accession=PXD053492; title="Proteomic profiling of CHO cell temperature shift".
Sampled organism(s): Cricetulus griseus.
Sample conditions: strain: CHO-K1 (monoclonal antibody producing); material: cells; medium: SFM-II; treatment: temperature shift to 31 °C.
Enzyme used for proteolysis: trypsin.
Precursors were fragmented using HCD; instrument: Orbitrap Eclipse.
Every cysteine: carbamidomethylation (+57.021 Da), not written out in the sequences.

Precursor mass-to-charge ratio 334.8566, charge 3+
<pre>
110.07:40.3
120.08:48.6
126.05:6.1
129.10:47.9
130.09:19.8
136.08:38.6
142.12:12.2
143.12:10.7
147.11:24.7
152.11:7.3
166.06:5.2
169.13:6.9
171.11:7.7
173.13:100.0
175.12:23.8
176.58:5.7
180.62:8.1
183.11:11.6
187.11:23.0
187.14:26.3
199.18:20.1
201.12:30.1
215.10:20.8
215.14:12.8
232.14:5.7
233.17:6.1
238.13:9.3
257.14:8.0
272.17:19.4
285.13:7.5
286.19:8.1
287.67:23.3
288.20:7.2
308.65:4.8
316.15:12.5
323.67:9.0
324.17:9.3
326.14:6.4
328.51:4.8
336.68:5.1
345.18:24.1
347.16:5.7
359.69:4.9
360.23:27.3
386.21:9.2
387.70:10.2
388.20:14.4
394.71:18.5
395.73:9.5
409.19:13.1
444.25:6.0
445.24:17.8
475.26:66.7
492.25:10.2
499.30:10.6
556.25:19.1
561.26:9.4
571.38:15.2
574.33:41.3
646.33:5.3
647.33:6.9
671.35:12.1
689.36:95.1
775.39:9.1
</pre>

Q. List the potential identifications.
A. LTVDVN(+0.98)GRK (prob. 99%)

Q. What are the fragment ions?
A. y1+ at 147.11, y3+ at 360.23, y3++ at 180.62, y4+ at 475.26, y4++ at 238.13, y5+ at 574.33, y5++ at 287.67, y6+ at 689.36, y6++ at 345.18, y7++ at 394.71, y8++ at 445.24, b2+ at 215.14, y1-H2O+ at 129.10, y1-NH3+ at 130.09, y6-H2O+ at 671.35, a2+ at 187.14, int. TVD at 316.15

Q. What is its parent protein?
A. tRNA (cytosine(34)-C(5))-methyltransferase (Nsun2, A0A8C2LF44), residues 247 to 255; it is shared, with other genes numbering 1.

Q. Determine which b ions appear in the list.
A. b2.